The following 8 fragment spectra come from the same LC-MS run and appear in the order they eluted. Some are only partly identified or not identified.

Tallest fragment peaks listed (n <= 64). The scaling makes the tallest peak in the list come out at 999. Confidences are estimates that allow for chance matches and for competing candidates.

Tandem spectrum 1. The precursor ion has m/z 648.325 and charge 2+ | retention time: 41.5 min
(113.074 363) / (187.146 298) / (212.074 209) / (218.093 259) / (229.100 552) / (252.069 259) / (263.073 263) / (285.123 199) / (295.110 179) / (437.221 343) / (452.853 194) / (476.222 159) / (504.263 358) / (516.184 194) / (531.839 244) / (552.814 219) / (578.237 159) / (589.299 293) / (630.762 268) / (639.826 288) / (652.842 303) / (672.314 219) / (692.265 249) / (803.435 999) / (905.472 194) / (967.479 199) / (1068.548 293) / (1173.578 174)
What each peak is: [(212.07, "b2-NH3"), (229.10, "b2"), (589.30, "y5"), (639.83, "p-NH3^2"), (803.44, "y7")]
Assignment: NNTYTIVAEDR
Certainty: very likely, 90%
Mods: none
Precursor neutral mass: 1294.635 Da

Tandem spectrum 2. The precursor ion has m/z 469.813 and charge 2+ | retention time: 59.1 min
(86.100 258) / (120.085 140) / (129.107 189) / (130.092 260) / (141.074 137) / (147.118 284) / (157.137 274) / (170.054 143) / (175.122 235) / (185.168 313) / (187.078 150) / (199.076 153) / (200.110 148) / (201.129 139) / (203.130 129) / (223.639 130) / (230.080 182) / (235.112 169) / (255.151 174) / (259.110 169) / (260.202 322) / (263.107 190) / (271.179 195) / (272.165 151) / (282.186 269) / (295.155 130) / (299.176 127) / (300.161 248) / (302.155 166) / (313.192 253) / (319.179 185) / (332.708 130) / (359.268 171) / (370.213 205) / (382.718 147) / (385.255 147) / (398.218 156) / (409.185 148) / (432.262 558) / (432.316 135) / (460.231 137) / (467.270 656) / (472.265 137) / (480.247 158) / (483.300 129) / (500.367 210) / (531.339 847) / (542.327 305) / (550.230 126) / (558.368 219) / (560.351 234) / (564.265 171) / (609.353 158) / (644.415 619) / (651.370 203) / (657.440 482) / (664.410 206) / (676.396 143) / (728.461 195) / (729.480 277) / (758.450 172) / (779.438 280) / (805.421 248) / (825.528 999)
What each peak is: [(86.10, "imm. L/I"), (129.11, "y1-H2O"), (130.09, "y1-NH3"), (147.12, "y1"), (271.18, "y5-NH3^2"), (282.19, "b3"), (359.27, "y3"), (558.37, "y5"), (657.44, "y6"), (676.40, "b7-NH3"), (728.46, "y7"), (825.53, "y8")]
Assignment: IPAVQALVK
Certainty: near certain, 99%
Mods: none
Precursor neutral mass: 937.611 Da

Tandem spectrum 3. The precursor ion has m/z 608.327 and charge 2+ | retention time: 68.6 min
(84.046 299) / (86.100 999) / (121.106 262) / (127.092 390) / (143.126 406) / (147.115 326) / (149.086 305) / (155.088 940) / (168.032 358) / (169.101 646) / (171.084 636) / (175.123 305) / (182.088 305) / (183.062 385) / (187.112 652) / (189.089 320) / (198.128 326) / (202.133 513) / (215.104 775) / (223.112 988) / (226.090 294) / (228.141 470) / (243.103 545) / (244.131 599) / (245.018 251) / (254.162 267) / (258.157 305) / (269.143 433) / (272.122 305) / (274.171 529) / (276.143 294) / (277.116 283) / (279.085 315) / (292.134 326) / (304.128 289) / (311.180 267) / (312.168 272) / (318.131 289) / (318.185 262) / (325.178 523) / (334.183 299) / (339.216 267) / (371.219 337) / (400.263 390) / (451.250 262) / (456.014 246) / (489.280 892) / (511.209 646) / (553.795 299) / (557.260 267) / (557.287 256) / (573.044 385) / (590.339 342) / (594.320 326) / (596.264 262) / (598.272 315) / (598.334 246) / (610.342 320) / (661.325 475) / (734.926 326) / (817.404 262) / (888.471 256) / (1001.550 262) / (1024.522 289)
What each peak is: [(86.10, "imm. L/I"), (147.12, "y1"), (187.11, "a2"), (215.10, "b2"), (489.28, "y5"), (594.32, "b6-H2O"), (661.33, "y7"), (888.47, "y9"), (1001.55, "y10")]
Assignment: DVLNLGDAGDVK
Certainty: very likely, 90%
Mods: none
Precursor neutral mass: 1214.639 Da

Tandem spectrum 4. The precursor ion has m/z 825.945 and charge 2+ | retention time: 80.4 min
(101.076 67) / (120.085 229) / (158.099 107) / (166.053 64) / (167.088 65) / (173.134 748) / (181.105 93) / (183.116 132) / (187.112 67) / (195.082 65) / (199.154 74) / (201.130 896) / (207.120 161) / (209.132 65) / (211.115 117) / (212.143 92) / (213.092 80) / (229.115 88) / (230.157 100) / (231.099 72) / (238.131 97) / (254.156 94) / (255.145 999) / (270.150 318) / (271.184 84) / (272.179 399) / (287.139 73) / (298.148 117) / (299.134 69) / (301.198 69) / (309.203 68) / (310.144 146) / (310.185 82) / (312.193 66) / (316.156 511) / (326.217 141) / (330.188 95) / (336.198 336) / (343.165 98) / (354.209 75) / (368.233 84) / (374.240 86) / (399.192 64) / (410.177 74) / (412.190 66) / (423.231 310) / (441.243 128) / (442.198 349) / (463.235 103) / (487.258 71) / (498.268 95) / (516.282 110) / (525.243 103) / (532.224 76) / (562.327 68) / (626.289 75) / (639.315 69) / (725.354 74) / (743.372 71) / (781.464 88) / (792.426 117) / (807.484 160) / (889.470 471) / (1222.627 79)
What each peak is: [(120.09, "imm. F"), (173.13, "a2"), (183.12, "b2-H2O"), (201.13, "b2"), (298.15, "b3-H2O"), (316.16, "b3"), (442.20, "internal PTEN"), (498.27, "b5-H2O"), (516.28, "b5"), (562.33, "y5"), (792.43, "y7"), (889.47, "y8"), (1222.63, "y11")]
Assignment: TVDLSFVPTENTTVK
Certainty: near certain, 99%
Mods: none
Precursor neutral mass: 1649.875 Da

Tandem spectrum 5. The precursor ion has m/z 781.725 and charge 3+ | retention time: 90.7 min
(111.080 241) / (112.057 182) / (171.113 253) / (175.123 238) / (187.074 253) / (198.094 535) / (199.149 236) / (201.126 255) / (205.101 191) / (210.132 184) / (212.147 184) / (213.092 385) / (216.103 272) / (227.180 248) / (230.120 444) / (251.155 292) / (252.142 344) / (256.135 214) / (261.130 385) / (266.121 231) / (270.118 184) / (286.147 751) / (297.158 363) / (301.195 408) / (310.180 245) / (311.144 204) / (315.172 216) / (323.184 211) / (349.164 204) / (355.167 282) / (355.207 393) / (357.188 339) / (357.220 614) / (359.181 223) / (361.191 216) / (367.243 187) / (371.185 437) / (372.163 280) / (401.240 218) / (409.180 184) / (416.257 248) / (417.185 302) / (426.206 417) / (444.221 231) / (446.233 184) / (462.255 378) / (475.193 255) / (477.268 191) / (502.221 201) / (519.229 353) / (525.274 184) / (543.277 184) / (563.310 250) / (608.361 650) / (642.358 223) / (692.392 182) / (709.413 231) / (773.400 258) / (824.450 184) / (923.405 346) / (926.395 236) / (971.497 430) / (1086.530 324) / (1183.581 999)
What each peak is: [(198.09, "b3-H2O"), (216.10, "b3"), (286.15, "internal GLD"), (349.16, "internal PNH"), (355.17, "internal AGEP"), (355.21, "y6^2"), (361.19, "internal VGFG"), (426.21, "b5-H2O"), (444.22, "b5"), (462.26, "internal PNHI"), (475.19, "internal PDFD"), (477.27, "y8-H2O^2"), (525.27, "b6-H2O"), (543.28, "b6"), (608.36, "y5"), (642.36, "b7"), (692.39, "y6-NH3"), (709.41, "y6"), (824.45, "y7"), (971.50, "y8"), (1086.53, "y9"), (1183.58, "y10")]
Assignment: ASGLDVVGFGAGEPDFDTPNHIK
Certainty: very likely, 90%
Mods: none
Precursor neutral mass: 2342.153 Da

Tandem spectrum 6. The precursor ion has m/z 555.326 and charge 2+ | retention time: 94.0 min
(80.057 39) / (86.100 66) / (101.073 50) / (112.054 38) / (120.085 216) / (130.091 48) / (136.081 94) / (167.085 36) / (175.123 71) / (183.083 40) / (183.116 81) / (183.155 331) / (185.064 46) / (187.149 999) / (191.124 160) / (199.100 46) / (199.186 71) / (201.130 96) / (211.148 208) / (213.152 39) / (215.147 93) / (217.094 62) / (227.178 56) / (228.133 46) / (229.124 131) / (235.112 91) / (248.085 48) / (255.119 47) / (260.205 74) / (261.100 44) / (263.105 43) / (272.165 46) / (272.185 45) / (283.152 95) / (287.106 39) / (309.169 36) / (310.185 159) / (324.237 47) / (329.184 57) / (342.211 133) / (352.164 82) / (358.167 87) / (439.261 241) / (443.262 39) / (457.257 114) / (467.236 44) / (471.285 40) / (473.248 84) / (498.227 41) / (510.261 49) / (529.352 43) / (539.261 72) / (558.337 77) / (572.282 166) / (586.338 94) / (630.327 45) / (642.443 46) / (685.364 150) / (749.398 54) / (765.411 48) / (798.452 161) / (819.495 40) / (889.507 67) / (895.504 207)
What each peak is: [(86.10, "imm. L/I"), (120.09, "imm. F"), (130.09, "y1-NH3"), (136.08, "imm. Y"), (187.15, "a2"), (215.15, "b2"), (310.19, "y2"), (324.24, "internal LPL"), (342.21, "internal LID"), (439.26, "y7-H2O^2"), (457.26, "y3"), (539.26, "internal IDFY"), (572.28, "y4"), (586.34, "internal PLIDF"), (685.36, "y5"), (749.40, "internal PLIDFY"), (798.45, "y6"), (895.50, "y7")]
Assignment: TLPLIDFYK
Certainty: near certain, 99%
Mods: none
Precursor neutral mass: 1108.637 Da

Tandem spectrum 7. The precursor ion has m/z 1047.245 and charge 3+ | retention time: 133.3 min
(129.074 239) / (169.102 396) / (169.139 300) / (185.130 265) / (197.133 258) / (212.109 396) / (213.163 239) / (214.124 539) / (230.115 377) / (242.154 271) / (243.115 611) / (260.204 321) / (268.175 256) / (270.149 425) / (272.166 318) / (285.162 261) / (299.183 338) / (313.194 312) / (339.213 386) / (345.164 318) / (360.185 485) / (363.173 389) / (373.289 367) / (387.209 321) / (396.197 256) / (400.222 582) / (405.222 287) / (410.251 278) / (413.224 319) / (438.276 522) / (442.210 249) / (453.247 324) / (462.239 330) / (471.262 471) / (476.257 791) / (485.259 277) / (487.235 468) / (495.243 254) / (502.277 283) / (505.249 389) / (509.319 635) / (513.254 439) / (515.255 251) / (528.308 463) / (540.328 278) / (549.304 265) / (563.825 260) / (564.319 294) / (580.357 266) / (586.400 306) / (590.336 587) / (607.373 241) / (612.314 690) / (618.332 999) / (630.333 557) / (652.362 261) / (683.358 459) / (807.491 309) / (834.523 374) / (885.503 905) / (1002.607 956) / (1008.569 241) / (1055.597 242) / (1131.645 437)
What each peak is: [(212.11, "internal SAA-H2O"), (214.12, "internal AAA"), (230.12, "internal SAA"), (242.15, "internal AVA"), (243.12, "internal GAGG"), (260.20, "y2"), (270.15, "internal PAT"), (272.17, "internal ISA"), (285.16, "internal AAAA"), (313.19, "internal AVAA"), (339.21, "internal AAPV"), (345.16, "internal TFN-H2O"), (363.17, "internal TFN"), (373.29, "y3"), (387.21, "b4-H2O"), (405.22, "b4"), (438.28, "internal PVAVA"), (462.24, "internal TFNV"), (476.26, "b5"), (509.32, "internal PVAVAA"), (586.40, "y5"), (590.34, "a7"), (618.33, "b7"), (630.33, "internal PATFNV"), (834.52, "y7"), (885.50, "b10"), (1002.61, "y9"), (1055.60, "b12"), (1131.65, "y10")]
Assignment: FGISAAAPVAVAAVAGAGGGAAAAEEPATFNVILK
Certainty: very likely, 90%
Mods: none
Precursor neutral mass: 3138.713 Da

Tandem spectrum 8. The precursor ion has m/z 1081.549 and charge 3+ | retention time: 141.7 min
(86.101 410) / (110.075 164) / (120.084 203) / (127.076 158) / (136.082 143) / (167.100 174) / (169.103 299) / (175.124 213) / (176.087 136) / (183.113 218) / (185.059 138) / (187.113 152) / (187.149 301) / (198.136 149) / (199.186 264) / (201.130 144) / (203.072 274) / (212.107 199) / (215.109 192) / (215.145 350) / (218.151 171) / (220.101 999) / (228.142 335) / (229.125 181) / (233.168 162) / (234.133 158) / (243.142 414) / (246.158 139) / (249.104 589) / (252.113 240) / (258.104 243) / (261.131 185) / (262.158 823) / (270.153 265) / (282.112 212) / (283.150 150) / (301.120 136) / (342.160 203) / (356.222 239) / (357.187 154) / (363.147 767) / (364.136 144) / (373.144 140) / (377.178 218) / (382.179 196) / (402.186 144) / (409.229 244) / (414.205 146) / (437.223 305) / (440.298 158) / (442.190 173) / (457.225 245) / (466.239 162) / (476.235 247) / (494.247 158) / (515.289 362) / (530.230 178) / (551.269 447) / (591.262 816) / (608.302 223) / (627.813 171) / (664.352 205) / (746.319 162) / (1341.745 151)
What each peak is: [(198.14, "b4-NH3^2"), (199.19, "a2"), (203.07, "y2-NH3"), (220.10, "y2"), (530.23, "y4"), (627.81, "b13-NH3^2")]
Assignment: IIKGPEGTDSGESLTFADPSQNLIEIFYSN
Certainty: toss-up, 60%
Precursor neutral mass: 3241.625 Da

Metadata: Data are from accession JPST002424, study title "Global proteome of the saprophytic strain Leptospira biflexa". The study catalogues the global proteome of the saprophytic spirochete Leptospira biflexa serovar Patoc strain Patoc 1 (Paris). It compares the proteome with that of pathogenic Leptospira interrogans by orthology analysis. The runs are gel sections of SDS-PAGE lanes of L. biflexa protein samples. Sample details: organism: Leptospira biflexa; strain: serovar Patoc strain Patoc 1 (Paris); fraction: gel section 9. The proteins had been digested by trypsin. Measured on Q Exactive.